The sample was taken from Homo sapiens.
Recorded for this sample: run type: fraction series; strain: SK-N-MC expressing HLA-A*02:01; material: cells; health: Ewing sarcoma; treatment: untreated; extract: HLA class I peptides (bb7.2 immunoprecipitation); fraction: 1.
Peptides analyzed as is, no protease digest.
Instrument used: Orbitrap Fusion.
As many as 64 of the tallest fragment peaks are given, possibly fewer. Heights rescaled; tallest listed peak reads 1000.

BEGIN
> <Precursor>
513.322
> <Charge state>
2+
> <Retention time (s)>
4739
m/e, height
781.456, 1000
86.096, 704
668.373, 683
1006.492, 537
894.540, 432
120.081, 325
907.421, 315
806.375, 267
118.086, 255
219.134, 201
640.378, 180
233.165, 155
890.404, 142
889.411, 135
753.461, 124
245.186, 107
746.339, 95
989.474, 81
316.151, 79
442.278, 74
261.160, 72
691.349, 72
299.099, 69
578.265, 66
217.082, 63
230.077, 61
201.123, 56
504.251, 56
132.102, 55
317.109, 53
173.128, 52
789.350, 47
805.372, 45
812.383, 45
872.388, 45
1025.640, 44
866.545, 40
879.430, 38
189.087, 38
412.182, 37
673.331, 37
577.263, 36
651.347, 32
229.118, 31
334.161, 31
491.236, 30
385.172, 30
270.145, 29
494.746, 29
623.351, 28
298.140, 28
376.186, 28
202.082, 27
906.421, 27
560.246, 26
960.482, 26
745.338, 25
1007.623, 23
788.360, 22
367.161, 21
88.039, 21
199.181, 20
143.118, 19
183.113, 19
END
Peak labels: 132.102 y1 +L | 245.186 y2 +L | 442.278 b4 | 668.373 b6 +PE | 781.456 b7 +I | 894.540 b8 +L | 261.160 b5-18(2+) | 651.347 b6-17 | 640.378 a6 | 753.461 a7 | 866.545 a8 | 1025.640 precursor | 270.145 int TAP | 298.140 int APE | 86.096 imm(L/I)
Possible peptides:
#1 RLTAPEILL, probability 85%
Modified residues: none; Formula: C47H84N12O13; Calculated monoisotopic mass: 1024.6281 Da; Matched intensity: 47%; Bonds covered: 4 of 8; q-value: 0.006; Taxon: Homo sapiens; Precursor neutral mass: 1024.629 Da; Residues the ladder does not order: R1-A4, P5-E6
Further peaks fit a co-eluting peptide: FLDNSLDTV (2+), giving 118.086 y1 | 219.134 y2 | 334.161 y3 | 376.186 b3 | 577.263 b5 | 805.372 b7 | 906.421 b8